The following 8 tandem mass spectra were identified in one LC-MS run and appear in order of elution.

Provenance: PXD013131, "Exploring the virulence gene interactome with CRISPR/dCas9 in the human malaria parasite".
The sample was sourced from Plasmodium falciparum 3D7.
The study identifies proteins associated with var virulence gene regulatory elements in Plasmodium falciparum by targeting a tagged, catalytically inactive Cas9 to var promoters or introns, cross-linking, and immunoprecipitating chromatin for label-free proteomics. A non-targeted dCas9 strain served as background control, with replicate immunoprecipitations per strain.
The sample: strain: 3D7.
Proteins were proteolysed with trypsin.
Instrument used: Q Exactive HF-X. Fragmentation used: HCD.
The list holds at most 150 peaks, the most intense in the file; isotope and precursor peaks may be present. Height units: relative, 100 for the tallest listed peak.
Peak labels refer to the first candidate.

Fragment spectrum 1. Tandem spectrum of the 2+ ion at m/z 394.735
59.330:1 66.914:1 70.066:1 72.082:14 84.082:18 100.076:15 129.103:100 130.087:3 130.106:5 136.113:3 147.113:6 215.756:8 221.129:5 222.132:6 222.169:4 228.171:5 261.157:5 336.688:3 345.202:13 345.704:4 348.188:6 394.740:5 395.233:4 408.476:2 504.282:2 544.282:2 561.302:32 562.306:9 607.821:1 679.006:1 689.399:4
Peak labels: 147.11 = y_1; 261.16 = y_2; 348.19 = y_3; 504.28 = y_5; 561.30 = y_6; 689.40 = y_7; 345.20 = y_7++; 228.17 = b_2; 129.10 = y_1-H2O; 130.09 = y_1-NH3; 544.28 = y_6-NH3; 336.69 = y_7-NH3++; 394.74 = parent++; 72.08 = immonium V; 84.08 = immonium K-NH3; 130.11 = y_1-H2O isotope; 345.70 = y_7++ isotope; 562.31 = y_6 isotope
Proposed peptides:
#1 VKGGVSNK (firm)
Modified residues: none; Molecular formula: C33H61N11O11; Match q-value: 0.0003; From protein: Uncharacterized protein (PF3D7_1449200, C6S3J1); Observed mass: 787.455 Da

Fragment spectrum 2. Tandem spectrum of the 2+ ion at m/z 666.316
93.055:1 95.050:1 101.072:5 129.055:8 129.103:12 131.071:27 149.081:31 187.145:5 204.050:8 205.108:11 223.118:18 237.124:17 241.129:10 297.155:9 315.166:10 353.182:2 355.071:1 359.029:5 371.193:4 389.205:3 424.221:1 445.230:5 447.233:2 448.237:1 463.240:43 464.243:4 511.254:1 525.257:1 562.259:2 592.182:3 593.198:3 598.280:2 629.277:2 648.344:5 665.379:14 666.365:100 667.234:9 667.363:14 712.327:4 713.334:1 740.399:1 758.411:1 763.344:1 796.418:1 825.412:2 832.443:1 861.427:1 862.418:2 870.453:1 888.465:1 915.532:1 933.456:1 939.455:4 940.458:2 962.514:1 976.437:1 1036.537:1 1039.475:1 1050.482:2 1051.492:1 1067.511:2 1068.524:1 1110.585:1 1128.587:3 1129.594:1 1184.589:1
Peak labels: 424.22 = y_3; 511.25 = y_4; 598.28 = y_5; 712.33 = y_6; 825.41 = y_7; 939.46 = y_8; 1067.51 = y_9; 129.10 = y_1-H2O; 1050.48 = y_9-NH3; 525.26 = y_9-H2O++; 237.12 = a_2; 101.07 = immonium Q; 713.33 = y_6 isotope; 940.46 = y_8 isotope; 1051.49 = y_9-NH3 isotope
Proposed peptides:
#1 TYQNINSSYNK (good)
Modified residues: none; Molecular formula: C57H86N16O21; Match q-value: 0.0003; From protein: DnaJ protein, putative (PF3D7_0823800, Q8IB72); Observed mass: 1330.617 Da

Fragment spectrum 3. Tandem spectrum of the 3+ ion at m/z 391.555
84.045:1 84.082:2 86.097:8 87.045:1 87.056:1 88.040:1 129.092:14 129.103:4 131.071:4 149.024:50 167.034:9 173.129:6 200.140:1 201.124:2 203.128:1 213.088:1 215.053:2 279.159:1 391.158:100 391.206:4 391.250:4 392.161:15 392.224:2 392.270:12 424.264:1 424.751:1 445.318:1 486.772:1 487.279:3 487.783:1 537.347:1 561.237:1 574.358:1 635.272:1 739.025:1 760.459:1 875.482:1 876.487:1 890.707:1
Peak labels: 445.32 = y_4; 574.36 = y_5; 760.46 = y_7; 875.48 = y_8; 486.77 = y_9++; 201.12 = b_2; 129.10 = y_1-H2O; 173.13 = a_2; 84.05 = immonium E-H2O; 84.08 = immonium K-NH3; 86.10 = immonium L/I; 88.04 = immonium D; 876.49 = y_8 isotope
Proposed peptides:
#1 ISPDSVEGIKK (good)
Modified residues: none; Molecular formula: C51H89N13O18; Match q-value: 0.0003; From protein: Glideosome-associated connector (PF3D7_1361800, A0A5K1K8J3); Observed mass: 1171.643 Da

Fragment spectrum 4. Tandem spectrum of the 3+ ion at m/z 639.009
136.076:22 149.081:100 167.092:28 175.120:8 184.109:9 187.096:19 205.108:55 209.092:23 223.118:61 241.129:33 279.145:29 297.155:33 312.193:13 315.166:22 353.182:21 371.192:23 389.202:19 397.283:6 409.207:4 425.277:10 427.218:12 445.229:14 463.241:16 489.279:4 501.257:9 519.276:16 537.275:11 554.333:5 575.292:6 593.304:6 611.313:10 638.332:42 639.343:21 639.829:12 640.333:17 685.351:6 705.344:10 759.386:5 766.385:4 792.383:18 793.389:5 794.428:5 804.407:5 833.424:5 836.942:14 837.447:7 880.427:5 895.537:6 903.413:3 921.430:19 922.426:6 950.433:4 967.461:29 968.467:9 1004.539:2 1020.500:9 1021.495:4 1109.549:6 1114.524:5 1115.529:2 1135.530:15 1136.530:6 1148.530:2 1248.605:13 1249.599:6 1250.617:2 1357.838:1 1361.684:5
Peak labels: 175.12 = y_1; 792.38 = y_7; 921.43 = y_8; 1020.50 = y_9; 1135.53 = y_10; 1248.61 = y_11; 1361.68 = y_12; 836.94 = y_15++; 554.33 = b_5; 895.54 = b_8; 903.41 = y_8-H2O; 489.28 = b_9-NH3++; 793.39 = y_7 isotope; 837.45 = y_15++ isotope; 922.43 = y_8 isotope; 1021.50 = y_9 isotope; 1136.53 = y_10 isotope; 1249.60 = y_11 isotope
Proposed peptides:
#1 NKPTLILDVEGTDSKER (good)
Modified residues: none; Molecular formula: C81H139N23O30; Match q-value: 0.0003; From protein: Protein SEY1 homolog (SEY1, Q8ILT5); Observed mass: 1914.005 Da
Likely interfering peptide: YFSNNYNSLR, charge 2, m/z 639.30; its peaks: 766.39 = y_6; 880.43 = y_7; 967.46 = y_8; 1114.52 = y_9

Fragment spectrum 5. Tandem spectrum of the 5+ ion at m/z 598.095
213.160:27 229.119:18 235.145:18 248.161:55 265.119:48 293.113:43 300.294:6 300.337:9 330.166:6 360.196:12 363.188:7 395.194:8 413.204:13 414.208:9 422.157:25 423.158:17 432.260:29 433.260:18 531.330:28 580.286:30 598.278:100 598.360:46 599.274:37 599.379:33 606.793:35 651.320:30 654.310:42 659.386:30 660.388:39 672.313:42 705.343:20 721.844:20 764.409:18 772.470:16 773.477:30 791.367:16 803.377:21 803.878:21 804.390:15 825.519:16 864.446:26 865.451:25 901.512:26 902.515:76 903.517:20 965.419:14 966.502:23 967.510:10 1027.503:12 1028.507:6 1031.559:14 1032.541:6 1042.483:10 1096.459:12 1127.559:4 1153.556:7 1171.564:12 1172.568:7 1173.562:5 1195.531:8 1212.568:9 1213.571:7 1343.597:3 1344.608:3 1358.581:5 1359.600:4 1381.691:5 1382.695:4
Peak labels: 248.16 = y_2; 363.19 = y_3; 654.31 = y_5; 791.37 = y_6; 1042.48 = y_8; 1212.57 = y_10; 606.79 = y_10++; 672.31 = y_11++; 721.84 = y_12++; 803.38 = y_13++; 213.16 = b_2; 360.20 = b_3; 1171.56 = b_11; 1381.69 = b_13; 1153.56 = b_11-H2O; 803.88 = y_13++ isotope; 1172.57 = b_11 isotope; 1173.56 = b_11 2nd isotope; 1213.57 = y_10 isotope; 1382.70 = b_13 isotope
Proposed peptides:
#1 VIM(+15.99)SAPPKDDTPIYVMGINHHQYDTK (good)
Modified residues: oxidation on M3; Molecular formula: C132H204N34O41S2; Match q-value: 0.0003; From protein: Glyceraldehyde-3-phosphate dehydrogenase (PF3D7_1462800, Q8IKK7); Observed mass: 2985.439 Da

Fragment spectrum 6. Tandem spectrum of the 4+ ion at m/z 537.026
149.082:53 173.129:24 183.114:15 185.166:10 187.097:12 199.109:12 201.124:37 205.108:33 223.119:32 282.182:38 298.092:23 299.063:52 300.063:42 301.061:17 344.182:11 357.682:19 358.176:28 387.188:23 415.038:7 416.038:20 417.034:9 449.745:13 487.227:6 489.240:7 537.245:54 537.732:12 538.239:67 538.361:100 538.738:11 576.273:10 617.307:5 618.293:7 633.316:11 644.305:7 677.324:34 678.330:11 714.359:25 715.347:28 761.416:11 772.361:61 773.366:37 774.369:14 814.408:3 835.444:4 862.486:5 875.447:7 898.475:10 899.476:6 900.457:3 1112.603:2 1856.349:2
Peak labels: 633.32 = y_5; 761.42 = y_6; 898.48 = y_7; 449.75 = y_7++; 1112.60 = y_9; 835.44 = y_14++; 814.41 = b_14++; 899.48 = y_7 isotope
Proposed peptides:
#1 YSPQSIDELTIHKDITER (good)
Modified residues: none; Molecular formula: C93H149N25O33; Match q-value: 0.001; From protein: Replication factor C subunit 5, putative (PF3D7_1111100, Q8IIQ1); Observed mass: 2144.075 Da

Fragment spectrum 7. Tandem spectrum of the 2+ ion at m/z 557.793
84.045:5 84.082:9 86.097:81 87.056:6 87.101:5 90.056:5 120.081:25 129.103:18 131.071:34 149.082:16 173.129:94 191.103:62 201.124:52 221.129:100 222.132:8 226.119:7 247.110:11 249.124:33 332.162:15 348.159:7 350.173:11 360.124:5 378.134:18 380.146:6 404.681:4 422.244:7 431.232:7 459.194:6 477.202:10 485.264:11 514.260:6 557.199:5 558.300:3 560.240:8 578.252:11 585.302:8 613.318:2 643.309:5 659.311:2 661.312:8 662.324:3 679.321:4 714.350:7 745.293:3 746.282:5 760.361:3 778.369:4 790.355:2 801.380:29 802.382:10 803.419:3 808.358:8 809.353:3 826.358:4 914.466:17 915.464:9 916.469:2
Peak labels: 422.24 = y_3; 585.30 = y_4; 714.35 = y_5; 801.38 = y_6; 914.47 = y_7; 201.12 = b_2; 129.10 = y_1-H2O; 173.13 = a_2; 380.15 = internal SEY; 84.05 = immonium E-H2O; 84.08 = immonium K-NH3; 86.10 = immonium L/I; 120.08 = immonium F; 87.10 = immonium L/I isotope; 802.38 = y_6 isotope; 915.46 = y_7 isotope; 916.47 = y_7 2nd isotope
Proposed peptides:
#1 SLISEYFQK (firm)
Modified residues: none; Molecular formula: C52H79N11O16; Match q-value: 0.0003; From protein: Rhoptry neck protein 3 (PF3D7_1252100, Q8I4R5); Observed mass: 1113.571 Da

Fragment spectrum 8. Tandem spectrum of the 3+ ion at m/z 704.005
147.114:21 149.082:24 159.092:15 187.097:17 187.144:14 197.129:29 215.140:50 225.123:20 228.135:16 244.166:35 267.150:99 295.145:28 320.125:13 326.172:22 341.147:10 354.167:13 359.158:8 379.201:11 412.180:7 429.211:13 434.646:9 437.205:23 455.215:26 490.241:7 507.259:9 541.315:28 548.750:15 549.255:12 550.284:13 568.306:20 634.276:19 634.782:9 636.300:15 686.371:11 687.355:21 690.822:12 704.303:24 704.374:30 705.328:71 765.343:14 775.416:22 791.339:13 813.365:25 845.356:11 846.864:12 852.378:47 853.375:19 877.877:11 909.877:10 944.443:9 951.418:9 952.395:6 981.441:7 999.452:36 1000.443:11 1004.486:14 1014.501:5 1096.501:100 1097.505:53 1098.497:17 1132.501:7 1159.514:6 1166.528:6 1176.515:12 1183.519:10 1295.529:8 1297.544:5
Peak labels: 147.11 = y_1; 379.20 = y_3; 507.26 = y_4; 636.30 = y_5; 765.34 = y_6; 852.38 = y_7; 999.45 = y_8; 1096.50 = y_9; 548.75 = y_9++; 1183.52 = y_10; 1014.50 = b_9; 490.24 = y_4-NH3; 981.44 = y_8-H2O; 225.12 = b_2-H2O; 354.17 = b_3-H2O; 455.22 = b_4-H2O; 568.31 = b_5-H2O; 215.14 = a_2; 341.15 = internal EQT-H2O; 359.16 = internal EQT; 429.21 = internal LNNS; 549.26 = y_9++ isotope; 853.38 = y_7 isotope; 1097.51 = y_9 isotope
Proposed peptides:
#1 ELETILNNSPFSEEQTMK (firm)
Modified residues: none; Molecular formula: C90H144N22O34S; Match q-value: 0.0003; From protein: High molecular weight rhoptry protein 2 (RhopH2, C0H571); Observed mass: 2108.993 Da